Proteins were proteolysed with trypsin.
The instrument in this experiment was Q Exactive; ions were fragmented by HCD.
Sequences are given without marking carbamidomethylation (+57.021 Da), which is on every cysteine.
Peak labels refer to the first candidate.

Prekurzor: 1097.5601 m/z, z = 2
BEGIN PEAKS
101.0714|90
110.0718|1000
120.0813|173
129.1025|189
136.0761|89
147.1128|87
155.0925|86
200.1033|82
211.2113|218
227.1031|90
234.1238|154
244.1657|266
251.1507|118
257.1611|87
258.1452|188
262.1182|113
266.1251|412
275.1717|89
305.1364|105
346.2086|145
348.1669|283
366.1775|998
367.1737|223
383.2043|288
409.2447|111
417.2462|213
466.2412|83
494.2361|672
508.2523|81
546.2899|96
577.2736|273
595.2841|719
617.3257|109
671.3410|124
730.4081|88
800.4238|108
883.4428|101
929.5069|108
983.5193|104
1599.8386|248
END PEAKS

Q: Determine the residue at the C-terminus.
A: K (lysine).

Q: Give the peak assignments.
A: 147.1128 y1, 275.1717 y2, 346.2086 y3, 417.2462 y4, 546.2899 y5, 617.3257 y6, 730.4081 y7, 929.5069 y9, 1599.8386 y15, 800.4238 y15²⁺, 366.1775 b3, 494.2361 b4, 595.2841 b5, 129.1025 y1-H2O, 257.1611 y2-H2O, 258.1452 y2-NH3, 348.1669 b3-H2O, 577.2736 b5-H2O, 466.2412 a4, 200.1033 internal-QA, 251.1507 internal-LH, 266.1251 internal-HQ, 367.1737 internal-HQT, 409.2447 internal-TPPL, 671.3410 internal-PPLTFD, 101.0714 imm Q, 110.0718 imm H, 120.0813 imm F

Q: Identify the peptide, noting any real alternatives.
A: DLHQTPPLTFDQALAEAAQK - 0.99

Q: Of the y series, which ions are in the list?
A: y1, y2, y3, y4, y5, y6, y7, y9 and y15.

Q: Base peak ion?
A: At m/z 110.0718 the ion is imm H, which denotes the immonium ion of histidine.